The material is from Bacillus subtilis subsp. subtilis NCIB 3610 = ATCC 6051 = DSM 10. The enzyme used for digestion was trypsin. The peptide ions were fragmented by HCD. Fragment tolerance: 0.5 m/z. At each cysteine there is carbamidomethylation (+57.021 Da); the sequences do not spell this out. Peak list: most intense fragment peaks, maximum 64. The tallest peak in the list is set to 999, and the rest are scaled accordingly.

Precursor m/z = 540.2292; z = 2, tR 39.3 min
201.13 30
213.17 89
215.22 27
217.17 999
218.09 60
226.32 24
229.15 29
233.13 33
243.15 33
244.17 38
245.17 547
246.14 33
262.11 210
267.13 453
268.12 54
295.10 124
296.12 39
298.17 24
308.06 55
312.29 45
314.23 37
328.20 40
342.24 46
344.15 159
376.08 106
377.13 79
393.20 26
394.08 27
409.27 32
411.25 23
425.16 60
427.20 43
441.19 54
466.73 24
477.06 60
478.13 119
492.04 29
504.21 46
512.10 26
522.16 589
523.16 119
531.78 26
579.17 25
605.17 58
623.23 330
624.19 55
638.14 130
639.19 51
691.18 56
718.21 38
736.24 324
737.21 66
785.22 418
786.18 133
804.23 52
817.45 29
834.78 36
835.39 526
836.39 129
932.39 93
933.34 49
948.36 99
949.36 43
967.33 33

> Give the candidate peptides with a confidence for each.
FFFCTDDK [99%]

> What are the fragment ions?
y_2 262.11, y_3 377.13, y_4 478.13, y_5 638.14, y_6 785.22, y_7 932.39, b_2 295.10, b_7 933.34, y_2-H2O 244.17, a_2 267.13, y_5 13C 639.19, y_6 13C 786.18

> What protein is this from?
Adenine deaminase (adeC, P39761), residues 265 to 272.

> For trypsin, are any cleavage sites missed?
Zero.

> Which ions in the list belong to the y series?
y2, y3, y4, y5, y6 and y7.

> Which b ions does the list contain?
b2 and b7.